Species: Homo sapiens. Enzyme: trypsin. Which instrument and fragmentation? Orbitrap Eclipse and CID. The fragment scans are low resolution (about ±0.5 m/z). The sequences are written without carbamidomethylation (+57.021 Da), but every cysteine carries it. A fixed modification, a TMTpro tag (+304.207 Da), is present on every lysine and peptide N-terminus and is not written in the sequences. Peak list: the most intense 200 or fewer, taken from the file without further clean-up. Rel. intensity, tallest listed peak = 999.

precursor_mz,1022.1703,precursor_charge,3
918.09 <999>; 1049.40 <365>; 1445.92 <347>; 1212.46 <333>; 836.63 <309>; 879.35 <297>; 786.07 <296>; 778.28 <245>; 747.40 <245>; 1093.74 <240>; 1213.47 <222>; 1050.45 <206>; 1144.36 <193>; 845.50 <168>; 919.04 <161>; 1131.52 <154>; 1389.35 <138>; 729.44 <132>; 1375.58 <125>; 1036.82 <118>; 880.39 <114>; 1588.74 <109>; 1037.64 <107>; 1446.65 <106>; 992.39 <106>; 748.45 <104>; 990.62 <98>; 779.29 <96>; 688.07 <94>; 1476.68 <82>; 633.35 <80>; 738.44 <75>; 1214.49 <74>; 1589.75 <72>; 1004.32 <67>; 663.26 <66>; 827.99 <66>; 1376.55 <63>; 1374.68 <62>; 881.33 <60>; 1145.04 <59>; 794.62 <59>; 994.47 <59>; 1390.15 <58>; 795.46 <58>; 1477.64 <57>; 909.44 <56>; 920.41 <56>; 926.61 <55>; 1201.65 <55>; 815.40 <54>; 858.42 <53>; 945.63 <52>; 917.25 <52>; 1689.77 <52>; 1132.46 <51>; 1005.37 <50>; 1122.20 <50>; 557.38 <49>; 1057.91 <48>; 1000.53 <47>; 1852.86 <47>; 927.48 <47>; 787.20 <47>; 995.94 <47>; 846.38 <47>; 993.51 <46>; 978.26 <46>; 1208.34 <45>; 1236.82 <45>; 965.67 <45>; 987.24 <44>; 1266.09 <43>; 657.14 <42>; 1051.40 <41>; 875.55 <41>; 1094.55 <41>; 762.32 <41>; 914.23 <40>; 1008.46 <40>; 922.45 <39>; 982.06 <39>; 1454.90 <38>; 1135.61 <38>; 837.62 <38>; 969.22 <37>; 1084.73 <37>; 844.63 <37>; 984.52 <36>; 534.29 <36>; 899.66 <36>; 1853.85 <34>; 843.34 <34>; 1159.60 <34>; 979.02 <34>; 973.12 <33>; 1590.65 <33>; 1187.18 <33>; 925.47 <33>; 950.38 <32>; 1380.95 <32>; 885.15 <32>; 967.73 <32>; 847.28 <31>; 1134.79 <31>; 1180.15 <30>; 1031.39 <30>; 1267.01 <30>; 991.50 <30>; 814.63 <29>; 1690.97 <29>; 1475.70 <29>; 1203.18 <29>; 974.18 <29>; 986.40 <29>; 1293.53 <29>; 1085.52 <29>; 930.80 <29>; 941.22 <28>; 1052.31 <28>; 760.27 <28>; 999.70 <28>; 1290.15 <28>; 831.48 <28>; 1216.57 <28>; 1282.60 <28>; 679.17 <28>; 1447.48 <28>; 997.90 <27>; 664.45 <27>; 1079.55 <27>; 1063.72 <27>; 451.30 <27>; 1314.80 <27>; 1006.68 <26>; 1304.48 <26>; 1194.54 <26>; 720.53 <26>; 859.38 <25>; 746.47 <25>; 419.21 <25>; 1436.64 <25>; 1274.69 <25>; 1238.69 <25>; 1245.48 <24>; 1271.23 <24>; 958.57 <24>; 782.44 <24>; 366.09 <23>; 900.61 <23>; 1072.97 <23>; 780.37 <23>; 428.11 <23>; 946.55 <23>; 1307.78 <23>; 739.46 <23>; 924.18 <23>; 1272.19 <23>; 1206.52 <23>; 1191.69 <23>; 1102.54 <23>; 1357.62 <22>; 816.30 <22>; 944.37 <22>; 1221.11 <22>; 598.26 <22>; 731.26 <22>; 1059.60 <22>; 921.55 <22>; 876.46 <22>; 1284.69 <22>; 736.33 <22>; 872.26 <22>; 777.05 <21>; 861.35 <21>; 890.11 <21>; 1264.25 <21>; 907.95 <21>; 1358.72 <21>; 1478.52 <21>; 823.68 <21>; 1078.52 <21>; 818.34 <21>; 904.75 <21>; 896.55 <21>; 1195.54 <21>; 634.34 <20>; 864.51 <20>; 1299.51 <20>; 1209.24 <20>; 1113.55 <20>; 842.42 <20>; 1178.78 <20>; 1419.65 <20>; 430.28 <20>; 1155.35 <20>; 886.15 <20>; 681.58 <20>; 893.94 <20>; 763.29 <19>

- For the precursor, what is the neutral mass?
  Take the m/z, subtract 1.00728, multiply what remains by 3, and you get 3063.489 Da.

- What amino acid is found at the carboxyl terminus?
  R = arginine.

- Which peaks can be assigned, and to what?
  534.29 y4, 663.26 y5 +E, 778.28 y6 +D, 879.35 y7 +T, 992.39 y8 +I, 1049.40 y9 +G, 1212.46 y10 +Y, 1375.58 y11 +Y, 1476.68 y12 +T, 633.35 b3 +NTL, 747.40 b4 +N, 1131.52 b7 +PTW, 1245.48 b8 +N, 1374.68 b9 +E, 1475.70 b10 +T, 1588.74 b11 +L, 1689.77 b12 +T, 845.50 b12(2+), 1852.86 b13 +Y, 1036.82 b15(2+) +YG, 1093.74 b16(2+) +I, 1144.36 b17(2+) +T, 1389.35 b21(2+), 1445.92 b22(2+) +I, 760.27 y6-18, 861.35 y7-18, 1113.55 b7-18, 786.07 b11-18(2+), 836.63 b12-18(2+), 918.09 b13-18(2+), 688.07 y11(2+) or b9(2+), 634.34 b3 isotope, 664.45 y5 isotope, 748.45 b4 isotope, 779.29 y6 isotope, 880.39 y7 isotope, 993.51 y8 isotope, 1050.45 y9 isotope, 1132.46 b7 isotope, 1213.47 y10 isotope, 1376.55 y11 isotope, 1477.64 y12 isotope, 1853.85 b13 isotope

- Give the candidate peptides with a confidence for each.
  NTLNPTWNETLTYYGITDEDMIR - near certain, 99%

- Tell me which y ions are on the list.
  y4, y5, y6, y7, y8, y9, y10, y11 and y12.

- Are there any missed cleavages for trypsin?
  Missed sites: 0.

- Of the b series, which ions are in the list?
  b3, b4, b7, b8, b9, b10, b11, b12, b13, b15, b16, b17, b21 and b22.

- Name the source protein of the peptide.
  Double C2-like domain-containing protein beta (DOC2B, Q14184), residues 187 to 209.